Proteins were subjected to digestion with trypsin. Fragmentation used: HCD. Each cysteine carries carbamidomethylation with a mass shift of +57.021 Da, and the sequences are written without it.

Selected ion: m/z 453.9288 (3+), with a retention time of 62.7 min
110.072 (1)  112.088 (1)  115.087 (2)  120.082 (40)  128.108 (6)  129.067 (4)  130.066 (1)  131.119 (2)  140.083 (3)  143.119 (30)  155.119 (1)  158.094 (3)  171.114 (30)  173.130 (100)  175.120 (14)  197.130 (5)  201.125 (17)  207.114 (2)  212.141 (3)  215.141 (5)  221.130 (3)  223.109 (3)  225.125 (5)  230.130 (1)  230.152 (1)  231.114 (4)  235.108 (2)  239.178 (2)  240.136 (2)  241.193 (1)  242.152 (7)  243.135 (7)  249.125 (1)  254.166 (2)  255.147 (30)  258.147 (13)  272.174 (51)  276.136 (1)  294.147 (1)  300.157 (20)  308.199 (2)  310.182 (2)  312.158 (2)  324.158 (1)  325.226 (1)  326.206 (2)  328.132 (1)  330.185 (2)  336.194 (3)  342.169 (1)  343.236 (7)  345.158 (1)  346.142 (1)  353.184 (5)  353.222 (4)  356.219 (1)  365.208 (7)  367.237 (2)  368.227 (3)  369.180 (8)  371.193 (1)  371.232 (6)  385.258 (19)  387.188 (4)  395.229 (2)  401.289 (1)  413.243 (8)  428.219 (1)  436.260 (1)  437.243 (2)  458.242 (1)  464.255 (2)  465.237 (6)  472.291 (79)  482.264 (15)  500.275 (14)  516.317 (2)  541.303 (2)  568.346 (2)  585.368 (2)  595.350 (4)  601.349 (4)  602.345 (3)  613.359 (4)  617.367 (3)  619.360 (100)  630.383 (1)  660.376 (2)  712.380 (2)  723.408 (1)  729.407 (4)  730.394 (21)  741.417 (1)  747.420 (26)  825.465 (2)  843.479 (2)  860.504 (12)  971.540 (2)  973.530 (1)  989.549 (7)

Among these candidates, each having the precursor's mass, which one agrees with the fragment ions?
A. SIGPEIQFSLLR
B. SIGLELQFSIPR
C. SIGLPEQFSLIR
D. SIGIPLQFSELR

SIGLELQFSIPR, option B. b and y ions with a match: 4 for A, 15 for B, 6 for C and 5 for D.

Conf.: near certain
Assigned peaks: R-NH3 immonium (112.088) | F immonium (120.082) | internal IG-CO (143.119) | y1-NH3+ (158.094) | internal IG (171.114) | a2+ (173.130) | y1+ (175.120) | b2+ (201.125) | internal FS-CO (207.114) | internal LE-CO (215.141) | internal LE-H2O (225.125) | a3+ (230.152) | internal FS (235.108) | b3-H2O+ (240.136) | internal LQ (242.152) | internal LE (243.135) | y2-NH3+ (255.147) | b3+ (258.147) | y2+ (272.174) | internal QF (276.136) | internal GLE (300.157) | y5++ (310.182) | a4+ (343.236) | internal ELQ-H2O (353.184) | b4-H2O+ (353.222) | internal LEL (356.219) | y6-H2O++ (365.208) | internal ELQ (371.193) | b4+ (371.232) | y3+ (385.258) | internal IGLE (413.243) | y4+ (472.291) | b5-H2O+ (482.264) | b5+ (500.275) | a6+ (585.368) | b6-H2O+ (595.350) | y5-H2O+ (601.349) | b6+ (613.359) | y5+ (619.360) | b7-H2O+ (723.408) | y6-H2O+ (729.407) | y6-NH3+ (730.394) | b7+ (741.417) | y6+ (747.420) | y7-NH3+ (843.479) | y7+ (860.504) | y8-H2O+ (971.540) | y8+ (989.549)